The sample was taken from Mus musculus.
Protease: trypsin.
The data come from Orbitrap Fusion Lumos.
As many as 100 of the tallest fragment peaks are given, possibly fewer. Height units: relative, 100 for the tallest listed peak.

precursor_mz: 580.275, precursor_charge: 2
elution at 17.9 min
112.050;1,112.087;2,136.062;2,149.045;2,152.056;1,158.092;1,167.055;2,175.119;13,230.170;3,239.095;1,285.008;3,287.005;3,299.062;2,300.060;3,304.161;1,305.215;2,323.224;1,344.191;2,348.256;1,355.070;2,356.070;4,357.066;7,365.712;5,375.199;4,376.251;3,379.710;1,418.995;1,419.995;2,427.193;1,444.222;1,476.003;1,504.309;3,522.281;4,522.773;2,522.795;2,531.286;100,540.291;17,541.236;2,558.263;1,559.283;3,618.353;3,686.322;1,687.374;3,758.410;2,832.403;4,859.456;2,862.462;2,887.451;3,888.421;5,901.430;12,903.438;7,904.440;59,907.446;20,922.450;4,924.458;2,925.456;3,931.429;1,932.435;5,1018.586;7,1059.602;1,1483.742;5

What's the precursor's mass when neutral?
1158.535 Da, which is the difference m/z − 1.00728 multiplied by 2.

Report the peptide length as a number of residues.
The peptide is 8 residues long.

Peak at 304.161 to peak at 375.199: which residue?
Subtraction gives 71.038, which matches the residue mass of alanine (A) (71.037).

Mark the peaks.
y1 175.119, y2 304.161, y3 375.199, b1 376.251, b4 618.353, y1-NH3 158.092, y4-H3PO4 444.222, y7-H3PO4 686.322, b5-H3PO4 687.374, b6-H3PO4 758.410, b7-H3PO4 887.451, a1 348.256, prec-H3PO4(2+) 531.286, R-NH3 immonium 112.087, intact tag 305.215

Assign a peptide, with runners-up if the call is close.
(tmtpro)-AANGS(ph)AER
Confidence in the match: probable
Close rivals: (tmtpro)-AAGNS(ph)AER (unlikely)
The order of two neighbouring residues is in doubt.